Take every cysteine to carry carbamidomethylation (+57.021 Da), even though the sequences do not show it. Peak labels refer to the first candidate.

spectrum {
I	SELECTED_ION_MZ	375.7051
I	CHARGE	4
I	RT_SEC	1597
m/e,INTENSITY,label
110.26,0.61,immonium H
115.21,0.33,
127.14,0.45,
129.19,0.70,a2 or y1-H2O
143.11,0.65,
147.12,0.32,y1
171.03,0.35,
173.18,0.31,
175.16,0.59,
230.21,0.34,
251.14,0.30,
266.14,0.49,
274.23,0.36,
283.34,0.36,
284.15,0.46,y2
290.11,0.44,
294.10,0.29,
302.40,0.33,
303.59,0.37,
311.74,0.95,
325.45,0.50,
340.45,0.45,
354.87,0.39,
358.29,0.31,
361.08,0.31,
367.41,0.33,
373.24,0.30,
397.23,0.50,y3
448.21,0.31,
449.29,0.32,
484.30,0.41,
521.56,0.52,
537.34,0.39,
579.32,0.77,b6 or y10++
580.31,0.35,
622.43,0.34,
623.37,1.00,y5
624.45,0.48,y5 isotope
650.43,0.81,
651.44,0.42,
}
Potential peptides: {"VGGEVHGLQPELHK": "99%"}
Molecular formula: C66H106N20O20
Calculated mass: 1498.7892 Da
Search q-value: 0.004
Observed mass: 1498.791 Da
Order not fixed by the main ion series: V1-Q9, P10-E11

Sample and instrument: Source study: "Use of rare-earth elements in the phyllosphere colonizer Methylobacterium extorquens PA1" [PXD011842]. The sample material stems from Methylorubrum extorquens PA1. Sample conditions: strain: PA1; material: bacterial cells. Proteins were digested with trypsin. MS instrument: Orbitrap Fusion | fragmentation: HCD. Expect fragment mass errors of up to 0.5 m/z.